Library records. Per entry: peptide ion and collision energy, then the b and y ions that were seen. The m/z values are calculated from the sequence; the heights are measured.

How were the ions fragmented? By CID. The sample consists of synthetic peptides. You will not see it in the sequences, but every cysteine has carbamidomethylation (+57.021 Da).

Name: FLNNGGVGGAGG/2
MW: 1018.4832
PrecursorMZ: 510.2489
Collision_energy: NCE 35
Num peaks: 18
204.098 12 y3
261.119 26 y4
261.160 26 b2
318.141 100 y5
375.203 31 b3
417.209 38 y6
474.231 60 y7
489.246 67 b4
531.252 32 y8
546.267 18 b5
603.289 19 b6
645.295 35 y9
702.357 97 b7
759.338 33 y10
759.378 33 b8
816.400 19 b9
872.422 6 y11
887.437 57 b10

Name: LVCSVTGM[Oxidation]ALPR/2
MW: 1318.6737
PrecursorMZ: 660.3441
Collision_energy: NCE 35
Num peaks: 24
213.160 4 b2
272.172 97 y2
373.190 14 b3
381.202 8 y7²⁺
385.256 23 y3
456.293 14 y4
460.222 6 b4
474.253 1 y9²⁺
554.268 89 y10²⁺
559.291 19 b5
603.328 10 y5
603.802 10 y11²⁺
660.339 1 b6
660.350 1 y6
717.360 2 b7
761.397 100 y7
860.466 15 y8
864.395 5 b8
935.432 18 b9
947.498 26 y9
1048.517 89 b10
1107.529 16 y10
1145.569 2 b11
1206.597 1 y11

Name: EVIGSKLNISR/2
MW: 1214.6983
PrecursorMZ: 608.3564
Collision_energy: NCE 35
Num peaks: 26
175.119 3 y1
229.118 12 b2
262.151 7 y2
301.685 1 y5²⁺
342.202 2 b3
364.221 1 b7²⁺
365.732 4 y6²⁺
375.235 4 y3
399.224 3 b4
409.248 5 y7²⁺
437.759 17 y8²⁺
486.256 2 b5
489.278 17 y4
494.301 100 y9²⁺
521.301 1 b10²⁺
543.835 22 y10²⁺
602.362 28 y5
614.351 1 b6
727.435 4 b7
730.457 13 y6
817.489 16 y7
841.478 1 b8
874.510 49 y8
954.562 2 b9
987.595 18 y9
1041.594 3 b10

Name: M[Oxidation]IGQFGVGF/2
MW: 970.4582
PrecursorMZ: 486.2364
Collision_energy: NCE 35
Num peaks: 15
166.086 26 y1
223.108 64 y2
261.127 2 b2
318.148 1 b3
322.176 7 y3
379.198 14 y4
446.207 25 b4
526.266 30 y5
593.275 19 b5
650.297 8 b6
654.325 1 y6
711.346 3 y7
749.365 100 b7
806.387 42 b8
824.430 1 y8

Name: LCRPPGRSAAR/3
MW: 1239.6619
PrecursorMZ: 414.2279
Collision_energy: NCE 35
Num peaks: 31
123.582 1 y2²⁺
159.100 1 y3²⁺
175.119 13 y1
202.616 1 y4²⁺
215.615 2 b3²⁺
246.156 4 y2
264.142 1 b4²⁺
274.122 10 b2
309.178 1 y6²⁺
312.668 1 b5²⁺
317.193 9 y3
341.179 2 b6²⁺
357.704 9 y7²⁺
404.225 30 y4
406.230 100 y8²⁺
419.229 5 b7²⁺
430.223 18 b3
462.745 4 b8²⁺
484.281 12 y9²⁺
498.264 8 b9²⁺
527.276 1 b4
533.782 37 b10²⁺
560.326 1 y5
564.296 5 y10²⁺
617.348 1 y6
681.350 2 b6
714.401 1 y7
811.453 1 y8
837.451 1 b7
995.520 1 b9
1066.557 1 b10